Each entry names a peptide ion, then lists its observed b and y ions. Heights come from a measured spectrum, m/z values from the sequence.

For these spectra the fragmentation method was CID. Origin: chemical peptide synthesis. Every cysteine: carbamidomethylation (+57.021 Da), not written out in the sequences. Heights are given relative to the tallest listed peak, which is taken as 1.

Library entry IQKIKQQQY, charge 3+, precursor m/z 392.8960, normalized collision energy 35
182.081 / 0.48 = y(1)
242.150 / 0.22 = b(2)
306.216 / 0.02 = b(5)^2+
310.140 / 0.03 = y(2)
370.245 / 0.12 = b(3)
434.274 / 0.17 = b(7)^2+
438.198 / 0.02 = y(3)
468.269 / 0.60 = y(7)^2+
483.329 / 0.03 = b(4)
498.303 / 0.81 = b(8)^2+
532.298 / 1.00 = y(8)^2+

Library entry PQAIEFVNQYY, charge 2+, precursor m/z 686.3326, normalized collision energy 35
226.119 / 0.03 = b(2)
297.156 / 0.07 = b(3)
345.145 / 0.10 = y(2)
410.240 / 0.13 = b(4)
473.203 / 0.06 = y(3)
539.282 / 0.29 = b(5)
587.246 / 0.83 = y(4)
785.419 / 1.00 = b(7)
833.383 / 0.25 = y(6)
899.462 / 0.06 = b(8)
962.425 / 0.12 = y(7)
1027.521 / 0.25 = b(9)
1075.510 / 0.02 = y(8)
1190.584 / 0.11 = b(10)

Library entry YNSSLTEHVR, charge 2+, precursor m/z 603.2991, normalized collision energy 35
175.119 / 0.09 = y(1)
274.187 / 0.18 = y(2)
278.114 / 0.97 = b(2)
365.146 / 0.40 = b(3)
411.246 / 1.00 = y(3)
421.230 / 0.05 = y(7)^2+
452.178 / 0.18 = b(4)
464.746 / 0.28 = y(8)^2+
466.709 / 0.03 = b(8)^2+
516.243 / 0.08 = b(9)^2+
521.767 / 0.20 = y(9)^2+
540.289 / 0.14 = y(4)
565.262 / 0.11 = b(5)
641.337 / 0.32 = y(5)
754.421 / 0.32 = y(6)
795.352 / 0.23 = b(7)
841.453 / 0.34 = y(7)
928.485 / 0.89 = y(8)
932.411 / 0.14 = b(8)
1031.479 / 0.20 = b(9)
1042.528 / 0.06 = y(9)

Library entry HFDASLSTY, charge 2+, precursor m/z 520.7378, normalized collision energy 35
182.081 / 0.51 = y(1)
283.129 / 0.33 = y(2)
336.161 / 0.02 = b(6)^2+
370.161 / 0.34 = y(3)
379.677 / 0.02 = b(7)^2+
430.201 / 0.18 = b(8)^2+
471.199 / 0.02 = b(4)
483.245 / 0.06 = y(4)
558.231 / 0.07 = b(5)
570.277 / 0.02 = y(5)
671.315 / 0.45 = b(6)
758.347 / 0.42 = b(7)
859.394 / 1.00 = b(8)

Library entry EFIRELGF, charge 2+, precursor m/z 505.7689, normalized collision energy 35
166.086 / 0.52 = y(1)
223.108 / 1.00 = y(2)
277.118 / 0.06 = b(2)
336.192 / 0.09 = y(3)
367.713 / 0.02 = y(6)^2+
390.202 / 0.02 = b(3)
423.229 / 0.08 = b(7)^2+
441.248 / 0.09 = y(7)^2+
465.234 / 0.05 = y(4)
621.336 / 0.27 = y(5)
675.346 / 0.05 = b(5)
734.420 / 0.14 = y(6)
788.430 / 0.25 = b(6)
845.452 / 0.28 = b(7)